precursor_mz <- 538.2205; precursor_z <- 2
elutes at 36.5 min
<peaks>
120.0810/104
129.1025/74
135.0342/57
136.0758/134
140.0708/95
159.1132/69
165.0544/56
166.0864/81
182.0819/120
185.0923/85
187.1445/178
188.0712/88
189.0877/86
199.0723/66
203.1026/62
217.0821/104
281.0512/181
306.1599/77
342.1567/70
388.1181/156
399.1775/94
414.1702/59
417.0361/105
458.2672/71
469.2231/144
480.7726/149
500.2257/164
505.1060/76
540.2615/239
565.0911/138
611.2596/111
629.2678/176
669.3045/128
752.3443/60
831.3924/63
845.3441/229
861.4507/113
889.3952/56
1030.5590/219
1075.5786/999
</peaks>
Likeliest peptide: ETSEETGHW
Confidence: secure
Chemical formula: C45H62N12O19 | Precursor error: +1.0 ppm | Share of listed intensity explained: 18% | Bonds covered: 5 of 8
What each peak is: y7 845.3441, y5 629.2678, y4 500.2257, y5-H2O 611.2596, y3 399.1775, y2 342.1567, a2 203.1026, y7-H2O 2+ 414.1702

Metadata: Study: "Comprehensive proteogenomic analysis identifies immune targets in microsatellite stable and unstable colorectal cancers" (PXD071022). The sample analysed here came from Homo sapiens. Experimental condition: material: primary tumor tissue (large intestine); clinical group: colorectal adenocarcinoma; extract: HLA class I peptides (W6/32 immunoprecipitation). No digest: the peptides were measured without adding a protease. Analysis was carried out on Orbitrap Ascend.